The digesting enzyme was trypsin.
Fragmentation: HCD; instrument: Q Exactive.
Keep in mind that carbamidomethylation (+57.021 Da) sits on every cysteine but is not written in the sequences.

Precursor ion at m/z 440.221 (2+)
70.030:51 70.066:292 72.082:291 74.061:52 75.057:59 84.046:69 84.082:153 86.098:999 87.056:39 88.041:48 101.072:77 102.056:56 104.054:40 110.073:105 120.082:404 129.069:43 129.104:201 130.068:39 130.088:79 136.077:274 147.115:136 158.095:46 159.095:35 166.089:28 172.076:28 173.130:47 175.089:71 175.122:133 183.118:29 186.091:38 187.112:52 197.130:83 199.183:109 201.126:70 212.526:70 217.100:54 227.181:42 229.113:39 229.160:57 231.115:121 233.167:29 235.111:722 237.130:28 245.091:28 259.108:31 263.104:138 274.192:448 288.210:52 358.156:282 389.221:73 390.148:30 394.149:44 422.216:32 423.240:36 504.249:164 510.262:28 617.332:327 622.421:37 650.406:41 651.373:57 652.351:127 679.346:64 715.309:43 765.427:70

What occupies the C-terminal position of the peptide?
R = arginine.

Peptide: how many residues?
The peptide has 7 residues.

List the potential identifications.
DFLDDVR (very high, 98%)

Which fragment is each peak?
Imm-V	72.082
Imm-L/I	86.098
a1	88.041
Imm-F	120.082
y1-17	158.095
y1	175.122
a2	235.111
b2	263.104
y2	274.192
y3	389.221
y4	504.249
y5	617.332

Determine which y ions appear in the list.
y1, y2, y3, y4 and y5.